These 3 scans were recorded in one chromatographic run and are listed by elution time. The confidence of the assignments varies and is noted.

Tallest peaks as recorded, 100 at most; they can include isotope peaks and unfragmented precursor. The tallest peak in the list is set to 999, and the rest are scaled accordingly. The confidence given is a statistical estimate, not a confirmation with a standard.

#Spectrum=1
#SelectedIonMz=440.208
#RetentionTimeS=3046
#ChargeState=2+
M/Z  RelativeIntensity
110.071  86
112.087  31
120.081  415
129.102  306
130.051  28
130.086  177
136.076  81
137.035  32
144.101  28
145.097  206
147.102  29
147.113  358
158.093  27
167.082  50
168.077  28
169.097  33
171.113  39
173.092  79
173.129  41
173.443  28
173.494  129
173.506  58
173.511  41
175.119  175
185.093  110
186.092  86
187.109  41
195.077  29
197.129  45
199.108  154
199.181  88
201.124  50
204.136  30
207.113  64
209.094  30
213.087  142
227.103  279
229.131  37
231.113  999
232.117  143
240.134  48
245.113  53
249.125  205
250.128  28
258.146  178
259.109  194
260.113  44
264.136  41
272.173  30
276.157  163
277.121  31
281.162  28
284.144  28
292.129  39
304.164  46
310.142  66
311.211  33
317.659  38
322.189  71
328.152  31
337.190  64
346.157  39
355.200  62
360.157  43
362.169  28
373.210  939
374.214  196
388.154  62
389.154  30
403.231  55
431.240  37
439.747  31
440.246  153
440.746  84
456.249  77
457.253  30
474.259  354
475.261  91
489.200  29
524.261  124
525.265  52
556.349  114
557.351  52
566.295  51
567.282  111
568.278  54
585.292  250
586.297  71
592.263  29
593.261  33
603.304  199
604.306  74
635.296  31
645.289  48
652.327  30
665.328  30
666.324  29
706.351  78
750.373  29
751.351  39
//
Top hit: EFETPEK [very high, 99%]
Labelled peaks:
ion	m/z
y1	147.113
y2	276.157
y3	373.210
y4	474.259
y5	603.304
y6	750.373
b2	277.121
y1-18	129.102
y1-17	130.086
y2-18	258.146
y3-18	355.200
y4-18	456.249
y5-18	585.292
b2-18	259.109
b3-18	388.154
b4-18	489.200
a2	249.125
ETP-18 internal	310.142
ETP internal	328.152
immonium F	120.081
a2 13C	250.128
b2-18 13C	260.113
y3 13C	374.214
b3-18 13C	389.154
y4-18 13C	457.253
y4 13C	475.261
y5-18 13C	586.297
y5 13C	604.306

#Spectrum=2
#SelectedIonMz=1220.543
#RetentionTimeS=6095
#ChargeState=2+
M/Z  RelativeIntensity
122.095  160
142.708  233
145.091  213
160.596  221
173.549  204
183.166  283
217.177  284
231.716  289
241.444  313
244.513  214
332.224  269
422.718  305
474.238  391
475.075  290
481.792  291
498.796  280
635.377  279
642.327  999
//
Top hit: SPGASVSSSLTSLC(cm)SSSSDPAPSDR [low, 60%]
Labelled peaks:
ion	m/z
y4	474.238
y6	642.327

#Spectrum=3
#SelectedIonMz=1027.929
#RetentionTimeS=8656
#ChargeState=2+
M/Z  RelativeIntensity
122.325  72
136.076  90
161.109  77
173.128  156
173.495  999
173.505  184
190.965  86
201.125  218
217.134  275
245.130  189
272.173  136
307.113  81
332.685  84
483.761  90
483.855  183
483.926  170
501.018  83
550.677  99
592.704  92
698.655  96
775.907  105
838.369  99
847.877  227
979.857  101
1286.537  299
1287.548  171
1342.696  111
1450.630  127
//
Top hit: SLC(cm)PFYGEDFYC(cm)EIPR [high, 90%]
Labelled peaks:
ion	m/z
y2	272.173
y6	838.369
y10	1286.537
b2	201.125
a2	173.128
immonium Y	136.076
y10 13C	1287.548

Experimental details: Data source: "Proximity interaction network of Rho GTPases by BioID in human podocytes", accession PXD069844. The sample was taken from Homo sapiens. Experimental condition: material: immortalized podocytes, streptavidin pulldown; treatment: BioID bait Rac1; genotype: wild type. The protease here was trypsin. Note that the instrument was Orbitrap Fusion.